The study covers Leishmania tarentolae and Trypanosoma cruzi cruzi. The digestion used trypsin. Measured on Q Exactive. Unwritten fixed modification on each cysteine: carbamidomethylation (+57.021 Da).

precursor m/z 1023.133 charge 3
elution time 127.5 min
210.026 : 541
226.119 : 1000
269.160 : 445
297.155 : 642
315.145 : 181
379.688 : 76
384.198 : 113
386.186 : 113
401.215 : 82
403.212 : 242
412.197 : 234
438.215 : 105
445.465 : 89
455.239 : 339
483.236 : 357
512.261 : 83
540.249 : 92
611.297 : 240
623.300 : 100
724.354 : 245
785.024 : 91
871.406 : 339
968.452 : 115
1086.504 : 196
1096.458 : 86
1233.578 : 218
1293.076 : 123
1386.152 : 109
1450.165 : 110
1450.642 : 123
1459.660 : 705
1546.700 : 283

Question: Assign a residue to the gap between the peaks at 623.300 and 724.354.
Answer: The interval measures 101.054 and matches threonine (T), residue mass 101.048.

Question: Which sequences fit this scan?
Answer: {"APGAWQLEDERHMSPEFNTFTGYPMR": 0.99}

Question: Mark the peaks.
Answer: {"b3": 226.119, "a4": 269.160, "b4": 297.155, "int(WQ)": 315.145, "y3-NH3": 386.186, "y3": 403.212, "int(PGAW)": 412.197, "a5": 455.239, "b5": 483.236, "b6": 611.297, "y5": 623.300, "y6": 724.354, "y7": 871.406, "b9": 968.452, "y9": 1086.504, "y10": 1233.578, "y21 2+": 1293.076, "y24 2+": 1450.165, "y12": 1459.660, "y13": 1546.700}

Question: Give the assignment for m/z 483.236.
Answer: Identity of m/z 483.236: b5 - the first 5 residues (APGAW), charge 1+.

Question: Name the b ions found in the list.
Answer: b3, b4, b5, b6 and b9.